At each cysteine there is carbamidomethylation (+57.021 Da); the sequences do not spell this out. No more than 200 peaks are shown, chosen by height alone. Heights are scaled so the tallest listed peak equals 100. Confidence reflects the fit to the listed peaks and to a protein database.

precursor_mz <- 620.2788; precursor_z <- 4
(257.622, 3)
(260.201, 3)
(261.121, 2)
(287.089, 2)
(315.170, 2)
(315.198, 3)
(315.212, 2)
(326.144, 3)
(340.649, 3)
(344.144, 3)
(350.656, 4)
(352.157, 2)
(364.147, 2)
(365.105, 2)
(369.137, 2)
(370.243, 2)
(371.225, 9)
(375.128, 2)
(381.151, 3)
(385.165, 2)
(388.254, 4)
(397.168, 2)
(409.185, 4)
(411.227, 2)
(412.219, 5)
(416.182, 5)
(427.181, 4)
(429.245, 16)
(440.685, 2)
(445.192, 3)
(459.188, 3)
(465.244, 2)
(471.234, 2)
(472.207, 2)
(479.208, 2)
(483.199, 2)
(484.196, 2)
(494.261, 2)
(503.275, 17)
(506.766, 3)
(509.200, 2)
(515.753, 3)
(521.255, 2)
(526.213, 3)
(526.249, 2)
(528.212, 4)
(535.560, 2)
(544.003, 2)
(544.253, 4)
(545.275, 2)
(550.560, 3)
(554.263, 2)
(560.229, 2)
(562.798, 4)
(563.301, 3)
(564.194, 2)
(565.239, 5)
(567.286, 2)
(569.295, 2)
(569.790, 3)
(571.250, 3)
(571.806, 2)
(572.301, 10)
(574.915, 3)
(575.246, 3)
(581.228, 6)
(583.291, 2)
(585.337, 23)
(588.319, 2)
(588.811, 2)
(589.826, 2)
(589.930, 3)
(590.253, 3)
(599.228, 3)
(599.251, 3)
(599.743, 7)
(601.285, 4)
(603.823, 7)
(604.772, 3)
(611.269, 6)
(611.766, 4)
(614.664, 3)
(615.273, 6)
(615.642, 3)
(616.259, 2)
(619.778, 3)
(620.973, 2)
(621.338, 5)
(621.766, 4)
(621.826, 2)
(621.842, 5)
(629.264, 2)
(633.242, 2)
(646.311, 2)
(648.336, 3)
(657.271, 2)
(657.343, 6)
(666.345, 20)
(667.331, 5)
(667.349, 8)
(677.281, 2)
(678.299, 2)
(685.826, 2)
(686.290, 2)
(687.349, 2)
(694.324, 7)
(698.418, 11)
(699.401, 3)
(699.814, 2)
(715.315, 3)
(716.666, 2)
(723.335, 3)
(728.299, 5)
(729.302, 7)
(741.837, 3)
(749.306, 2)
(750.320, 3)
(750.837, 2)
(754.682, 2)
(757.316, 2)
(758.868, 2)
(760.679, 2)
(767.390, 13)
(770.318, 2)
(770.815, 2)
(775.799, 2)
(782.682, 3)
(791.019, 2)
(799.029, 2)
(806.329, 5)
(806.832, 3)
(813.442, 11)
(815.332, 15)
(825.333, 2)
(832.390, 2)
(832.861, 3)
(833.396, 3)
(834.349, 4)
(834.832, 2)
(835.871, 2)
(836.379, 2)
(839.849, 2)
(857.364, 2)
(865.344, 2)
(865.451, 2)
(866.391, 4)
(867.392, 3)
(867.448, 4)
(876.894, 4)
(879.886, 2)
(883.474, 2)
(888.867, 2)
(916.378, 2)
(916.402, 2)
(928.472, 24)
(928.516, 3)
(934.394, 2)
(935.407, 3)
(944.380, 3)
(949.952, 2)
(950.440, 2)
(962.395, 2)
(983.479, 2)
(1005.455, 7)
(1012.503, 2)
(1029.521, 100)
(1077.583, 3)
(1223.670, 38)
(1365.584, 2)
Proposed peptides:
  AENHEFSFEGHPNNTTYDQLK (prob. 99%)
Modifications: none
Molecular formula: C108H152N30O38
Calculated mass: 2477.0884 Da
Bond coverage: 10 of 20
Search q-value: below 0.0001
Taxon: Flavobacterium johnsoniae
Measured neutral mass: 2477.086 Da
Stretches of unproven order: A1-E5, G10-T15, L20-K21
Fragment assignments:
* 260.201 = y2
* 388.254 = y3
* 503.275 = y4
* 666.345 = y5
* 767.390 = y6
* 694.324 = y12^2
* 832.390 = y14^2
* 581.228 = b5
* 728.299 = b6
* 815.332 = b7
* 962.395 = b8
* 571.250 = b15^3
* 370.243 = y3-H2O
* 371.225 = y3-NH3
* 648.336 = y5-H2O
* 685.826 = y12-NH3^2
* 1005.455 = y17-NH3^2
* 564.194 = b5-NH3
* 944.380 = b8-H2O
* 667.349 = y5 isotope
Another precursor seems to contribute: VLTNDLGVNPAK (2+), giving y4 429.245, y6 585.337, y7 698.418, y8 813.442

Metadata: The sample was taken from Flavobacterium johnsoniae. Sample details: medium: CYE medium. Digested with trypsin. The experiment used timsTOF Pro as its mass spectrometer.